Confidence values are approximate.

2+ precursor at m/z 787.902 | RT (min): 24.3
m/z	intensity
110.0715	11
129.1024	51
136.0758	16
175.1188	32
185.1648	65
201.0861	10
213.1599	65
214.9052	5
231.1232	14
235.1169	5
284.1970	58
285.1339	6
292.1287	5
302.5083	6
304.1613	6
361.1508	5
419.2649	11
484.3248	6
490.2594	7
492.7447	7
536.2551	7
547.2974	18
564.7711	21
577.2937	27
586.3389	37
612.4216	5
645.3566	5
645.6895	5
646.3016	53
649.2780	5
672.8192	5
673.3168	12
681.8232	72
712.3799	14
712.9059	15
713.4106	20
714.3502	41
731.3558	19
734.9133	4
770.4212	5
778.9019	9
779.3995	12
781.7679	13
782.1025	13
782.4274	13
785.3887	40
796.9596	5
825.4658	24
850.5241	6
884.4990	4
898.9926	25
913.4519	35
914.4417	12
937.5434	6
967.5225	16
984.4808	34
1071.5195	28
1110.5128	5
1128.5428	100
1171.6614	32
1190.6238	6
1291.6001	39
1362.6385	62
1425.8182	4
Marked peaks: 175.12 is y1+, 304.16 is y2+, 490.26 is y4+, 577.29 is y5+, 714.35 is y6+, 785.39 is y7+, 913.45 is y8+, 984.48 is y9+, 492.74 is y9++, 1071.52 is y10+, 536.26 is y10++, 1128.54 is y11+, 564.77 is y11++, 1291.60 is y12+, 646.30 is y12++, 1362.64 is y13+, 681.82 is y13++, 731.36 is y14++, 213.16 is b2+, 284.20 is b3+, 1110.51 is y11-H2O+, 672.82 is y13-H2O++, 673.32 is y13-NH3++, 185.16 is a2+, 778.90 is prec-H2O++, 292.13 is internal AYG, 110.07 is imm H, 136.08 is imm Y, 779.40 is prec-H2O++ isotope
Top hit: LVAYGSAQAHSSVER [0.99]
Modifications: none | Molecular formula: C67H107N21O23 | Calculated mass: 1573.7849 Da | Explained intensity: 67% | Bond coverage: 13 of 14 | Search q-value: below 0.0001 | Source protein: Aromatic-L-amino-acid decarboxylase (100119990, A0A7M7G4B6)

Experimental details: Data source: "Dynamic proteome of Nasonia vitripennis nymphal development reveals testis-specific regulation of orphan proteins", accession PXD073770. The sample was prepared from Nasonia vitripennis. Cleavage enzyme: trypsin. Spectra from Q Exactive HF.